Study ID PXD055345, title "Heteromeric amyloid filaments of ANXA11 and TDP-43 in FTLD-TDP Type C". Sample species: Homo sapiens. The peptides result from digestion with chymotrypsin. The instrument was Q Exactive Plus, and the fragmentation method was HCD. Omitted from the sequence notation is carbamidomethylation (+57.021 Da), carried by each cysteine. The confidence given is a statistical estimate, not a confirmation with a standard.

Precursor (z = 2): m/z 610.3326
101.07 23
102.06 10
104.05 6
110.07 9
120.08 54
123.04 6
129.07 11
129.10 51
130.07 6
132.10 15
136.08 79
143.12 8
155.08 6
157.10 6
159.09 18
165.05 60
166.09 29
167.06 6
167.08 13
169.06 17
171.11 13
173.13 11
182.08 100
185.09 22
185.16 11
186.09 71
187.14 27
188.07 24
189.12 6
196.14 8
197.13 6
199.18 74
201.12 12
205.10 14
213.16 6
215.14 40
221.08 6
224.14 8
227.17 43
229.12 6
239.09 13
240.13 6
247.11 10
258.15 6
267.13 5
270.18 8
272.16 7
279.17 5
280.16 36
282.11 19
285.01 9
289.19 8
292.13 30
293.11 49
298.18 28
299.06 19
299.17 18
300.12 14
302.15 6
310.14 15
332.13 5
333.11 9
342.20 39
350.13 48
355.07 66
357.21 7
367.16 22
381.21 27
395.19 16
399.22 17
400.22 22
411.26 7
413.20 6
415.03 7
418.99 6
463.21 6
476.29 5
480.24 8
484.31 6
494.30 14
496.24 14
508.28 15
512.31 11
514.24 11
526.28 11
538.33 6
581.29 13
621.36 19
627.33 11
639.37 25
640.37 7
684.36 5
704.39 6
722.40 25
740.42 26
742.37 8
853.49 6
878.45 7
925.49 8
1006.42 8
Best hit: LLDPSITLGQY
Probability: 0.99
Calculated mass: 1218.6496 Da; Cleavages seen: 8 of 10; From protein: Elongation factor Ts, mitochondrial (TSFM, P43897); Observed mass: 1218.651 Da; Residues the ladder does not order: P4-S5
Assignments:
| m/z | ion |
|---|---|
| 101.07 | Q immonium |
| 136.08 | Y immonium |
| 182.08 | y1 |
| 199.18 | a2 |
| 227.17 | b2 |
| 272.16 | internal TLG |
| 280.16 | internal PSI-H2O |
| 282.11 | internal DPS-H2O |
| 292.13 | y2-H2O |
| 293.11 | y2-NH3 |
| 298.18 | internal PSI |
| 299.17 | internal LGQ |
| 300.12 | internal DPS |
| 310.14 | y2 |
| 342.20 | b3 |
| 350.13 | y3-NH3 |
| 367.16 | y3 |
| 399.22 | internal PSIT |
| 413.20 | internal LDPS |
| 463.21 | y4-NH3 |
| 480.24 | y4 |
| 508.28 | b5-H2O |
| 512.31 | internal PSITL |
| 526.28 | b5 |
| 581.29 | y5 |
| 621.36 | b6-H2O |
| 639.37 | b6 |
| 722.40 | b7-H2O |
| 740.42 | b7 |
| 853.49 | b8 |
| 878.45 | y8 |